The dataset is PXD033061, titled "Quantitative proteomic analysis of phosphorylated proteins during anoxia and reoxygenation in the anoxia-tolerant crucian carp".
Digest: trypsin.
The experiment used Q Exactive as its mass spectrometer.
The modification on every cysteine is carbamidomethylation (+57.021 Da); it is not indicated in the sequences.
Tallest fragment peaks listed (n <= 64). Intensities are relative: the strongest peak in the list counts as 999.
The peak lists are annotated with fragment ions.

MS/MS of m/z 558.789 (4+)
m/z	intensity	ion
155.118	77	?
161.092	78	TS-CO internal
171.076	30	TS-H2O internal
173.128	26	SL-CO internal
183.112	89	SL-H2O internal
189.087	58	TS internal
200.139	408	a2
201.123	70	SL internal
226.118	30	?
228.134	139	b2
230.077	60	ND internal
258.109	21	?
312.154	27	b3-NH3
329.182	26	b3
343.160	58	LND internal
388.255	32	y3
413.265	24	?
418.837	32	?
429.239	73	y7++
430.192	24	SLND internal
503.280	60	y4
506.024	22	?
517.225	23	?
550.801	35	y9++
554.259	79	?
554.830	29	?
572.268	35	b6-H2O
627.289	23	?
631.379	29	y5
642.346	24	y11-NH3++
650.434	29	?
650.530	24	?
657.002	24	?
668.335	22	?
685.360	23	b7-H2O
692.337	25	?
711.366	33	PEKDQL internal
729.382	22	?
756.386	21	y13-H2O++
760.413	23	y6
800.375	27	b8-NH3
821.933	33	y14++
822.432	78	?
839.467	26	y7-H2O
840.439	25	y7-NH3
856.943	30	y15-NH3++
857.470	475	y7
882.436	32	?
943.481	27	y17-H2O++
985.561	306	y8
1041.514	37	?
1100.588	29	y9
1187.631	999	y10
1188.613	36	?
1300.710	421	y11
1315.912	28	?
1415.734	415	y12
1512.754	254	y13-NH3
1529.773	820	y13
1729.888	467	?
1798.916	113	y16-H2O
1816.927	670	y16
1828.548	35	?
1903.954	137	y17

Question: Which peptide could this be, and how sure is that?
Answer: NLTSSSLNDISDKPEKDQLK
Confidence in the match: very strong
Lower-ranked matches: none found